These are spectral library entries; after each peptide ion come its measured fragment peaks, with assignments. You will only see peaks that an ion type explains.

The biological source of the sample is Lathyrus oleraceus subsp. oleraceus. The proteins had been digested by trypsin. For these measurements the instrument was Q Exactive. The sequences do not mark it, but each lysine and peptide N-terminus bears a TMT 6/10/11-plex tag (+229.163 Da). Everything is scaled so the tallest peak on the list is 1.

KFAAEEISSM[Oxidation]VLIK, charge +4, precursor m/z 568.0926
m/z 1134.658 intensité 1.000 b6 | m/z 376.275 intensité 0.461 y1 | m/z 1005.618 intensité 0.353 b5 | m/z 489.360 intensité 0.306 y2 | m/z 120.081 intensité 0.281 imm F |
m/z 1247.744 intensité 0.264 b7 | m/z 1403.792 intensité 0.225 b9-H2O | m/z 1316.761 intensité 0.224 b8-H2O | m/z 230.170 intensité 0.220 whole tag | m/z 1106.658 intensité 0.205 a6 |
m/z 1334.771 intensité 0.157 b8 | m/z 602.444 intensité 0.137 y3 | m/z 876.567 intensité 0.094 b4 | m/z 805.531 intensité 0.081 b3 | m/z 977.621 intensité 0.071 a5 |
m/z 1219.743 intensité 0.055 a7 | m/z 1421.801 intensité 0.053 b9 | m/z 701.511 intensité 0.037 y4 | m/z 848.570 intensité 0.029 a4 | m/z 706.500 intensité 0.022 a2 |
m/z 777.536 intensité 0.021 a3 | m/z 1550.825 intensité 0.020 b10-H2O | m/z 587.427 intensité 0.018 b1
Probability correct: 99%

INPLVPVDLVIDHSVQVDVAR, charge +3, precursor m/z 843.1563
m/z 766.502 intensité 1.000 b5 | m/z 457.297 intensité 0.793 b2 | m/z 667.434 intensité 0.778 b4 | m/z 312.155 intensité 0.636 PVD internal | m/z 1010.538 intensité 0.537 y9 |
m/z 230.170 intensité 0.412 whole tag | m/z 110.072 intensité 0.364 imm H | m/z 345.224 intensité 0.329 y3 | m/z 639.439 intensité 0.327 a4 | m/z 873.478 intensité 0.324 y8 |
m/z 554.351 intensité 0.258 b3 | m/z 1077.650 intensité 0.223 b8 | m/z 343.254 intensité 0.211 b1 | m/z 738.508 intensité 0.206 a5 | m/z 175.119 intensité 0.185 y1 |
m/z 1125.567 intensité 0.181 y10 | m/z 1238.649 intensité 0.181 y11 | m/z 786.446 intensité 0.159 y7 | m/z 315.259 intensité 0.153 a1 | m/z 169.134 intensité 0.141 VP-CO internal |
m/z 425.239 intensité 0.120 PVDL internal | m/z 225.098 intensité 0.104 HS internal | m/z 197.128 intensité 0.103 VP internal | m/z 253.093 intensité 0.086 DH internal | m/z 687.378 intensité 0.084 y6 |
m/z 325.187 intensité 0.082 NPL internal | m/z 1761.953 intensité 0.079 y16 | m/z 1337.720 intensité 0.071 y12 | m/z 211.144 intensité 0.064 PL internal | m/z 1190.737 intensité 0.055 b9 |
m/z 158.093 intensité 0.052 y1-NH3 | m/z 429.304 intensité 0.049 a2 | m/z 228.134 intensité 0.047 VQ internal | m/z 1450.805 intensité 0.044 y13 | m/z 315.166 intensité 0.043 SVQ internal |
m/z 183.149 intensité 0.042 PL-CO internal | m/z 559.318 intensité 0.042 y5 | m/z 524.308 intensité 0.041 PVDLV internal | m/z 411.224 intensité 0.041 VPVD internal | m/z 366.178 intensité 0.035 IDH internal |
m/z 460.252 intensité 0.034 y4 | m/z 442.229 intensité 0.034 VQVD internal
Probability correct: 99%